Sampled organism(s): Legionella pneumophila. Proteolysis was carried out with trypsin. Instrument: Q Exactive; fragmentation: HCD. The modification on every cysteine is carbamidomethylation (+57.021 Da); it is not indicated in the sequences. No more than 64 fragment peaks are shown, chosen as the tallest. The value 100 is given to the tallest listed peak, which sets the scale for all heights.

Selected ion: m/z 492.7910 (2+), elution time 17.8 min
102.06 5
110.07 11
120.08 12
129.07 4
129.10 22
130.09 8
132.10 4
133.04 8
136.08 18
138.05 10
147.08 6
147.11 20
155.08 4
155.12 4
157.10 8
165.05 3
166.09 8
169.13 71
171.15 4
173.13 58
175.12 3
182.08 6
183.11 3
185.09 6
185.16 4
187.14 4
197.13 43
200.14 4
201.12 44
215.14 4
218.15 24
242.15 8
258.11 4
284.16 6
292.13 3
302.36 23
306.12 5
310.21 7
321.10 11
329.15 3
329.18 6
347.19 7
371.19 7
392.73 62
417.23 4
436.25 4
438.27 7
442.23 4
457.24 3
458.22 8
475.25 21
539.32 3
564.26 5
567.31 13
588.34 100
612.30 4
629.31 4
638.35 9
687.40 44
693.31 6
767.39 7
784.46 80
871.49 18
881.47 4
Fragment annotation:
| m/z | ion |
|---|---|
| 147.11 | y1 +K |
| 218.15 | y2 +A |
| 347.19 | y3 +E |
| 475.25 | y4 +Q |
| 588.34 | y5 +I |
| 687.40 | y6 +V |
| 784.46 | y7 +P |
| 392.73 | y7^2+ |
| 871.49 | y8 +S |
| 436.25 | y8^2+ |
| 201.12 | b2 +IS |
| 129.10 | y1-H2O |
| 130.09 | y1-NH3 |
| 200.14 | y2-H2O |
| 329.18 | y3-H2O |
| 457.24 | y4-H2O |
| 458.22 | y4-NH3 |
| 183.11 | b2-H2O |
| 173.13 | a2 |
| 157.10 | int. SP-CO |
| 169.13 | int. PV-CO |
| 185.09 | int. SP |
| 197.13 | int. PV |
| 242.15 | int. IQ |
| 258.11 | int. QE |
| 284.16 | int. SPV |
| 310.21 | int. PVI |
| 329.15 | int. QEA |
| 371.19 | int. IQE |
| 438.27 | int. PVIQ |
| 442.23 | int. IQEA |
| 567.31 | int. PVIQE |
| 638.35 | int. PVIQEA |
| 102.06 | imm E |
Putative IDs:
#1 ISPVIQEAK	99%
Modifications: none | Calculated monoisotopic mass: 983.5651 Da | Precursor error: +2.3 ppm | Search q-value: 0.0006 | Protein match: Carbonic anhydrase (JBJ86_10480, A0AAN5PGS7) | Position in protein: 136-144 | Protein's organism: Legionella pneumophila | Measured neutral mass: 983.567 Da | Residues whose order the peaks leave open: none